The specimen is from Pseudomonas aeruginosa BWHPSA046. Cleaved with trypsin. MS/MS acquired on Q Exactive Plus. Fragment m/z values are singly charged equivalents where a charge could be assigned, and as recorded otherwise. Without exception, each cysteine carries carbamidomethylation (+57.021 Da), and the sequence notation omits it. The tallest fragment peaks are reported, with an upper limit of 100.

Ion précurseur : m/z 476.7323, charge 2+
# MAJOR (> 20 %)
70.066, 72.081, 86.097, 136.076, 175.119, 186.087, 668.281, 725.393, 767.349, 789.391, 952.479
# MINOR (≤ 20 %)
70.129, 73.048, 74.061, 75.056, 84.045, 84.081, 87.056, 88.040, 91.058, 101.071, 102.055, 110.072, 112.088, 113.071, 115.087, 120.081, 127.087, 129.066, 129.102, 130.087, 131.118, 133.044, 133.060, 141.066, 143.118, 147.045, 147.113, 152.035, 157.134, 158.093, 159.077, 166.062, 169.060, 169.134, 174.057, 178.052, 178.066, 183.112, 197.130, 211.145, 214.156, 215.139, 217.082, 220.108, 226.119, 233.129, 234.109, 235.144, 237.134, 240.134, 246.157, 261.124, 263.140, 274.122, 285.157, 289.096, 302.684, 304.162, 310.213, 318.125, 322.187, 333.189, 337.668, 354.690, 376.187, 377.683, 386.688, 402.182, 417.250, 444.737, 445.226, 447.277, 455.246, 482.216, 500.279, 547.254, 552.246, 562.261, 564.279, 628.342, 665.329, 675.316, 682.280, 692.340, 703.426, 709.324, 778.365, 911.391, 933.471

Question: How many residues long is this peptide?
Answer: Residue count: 7.

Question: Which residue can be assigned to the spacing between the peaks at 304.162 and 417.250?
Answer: Measured gap 113.088 versus residue mass 113.084: a match to leucine or isoleucine (L/I).

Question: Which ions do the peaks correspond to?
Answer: y1 at 175.119 | y2 at 304.162 | y3 at 417.250 | y4 at 564.279 | y5 at 692.340 | y6 at 789.391 | b2 at 261.124 | y1-NH3 at 158.093 | y4-CH4SO at 500.279 | y4-NH3 at 547.254 | y5-CH4SO at 628.342 | y5-NH3 at 675.316 | y5-H2O^2 at 337.668 | y6-CH4SO at 725.393 | y6-NH3^2 at 386.688 | a2 at 233.129 | imm P at 70.066 | imm E-H2O at 84.045 | imm L/I at 86.097 | imm Q at 101.071 | imm E at 102.055 | imm R-NH3 at 112.088 | imm Y at 136.076

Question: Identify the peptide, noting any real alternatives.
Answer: YPQM(+15.99)LER (0.99)

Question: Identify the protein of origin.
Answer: Adenosylhomocysteinase (ahcY, Q9I685), residues 151 to 157.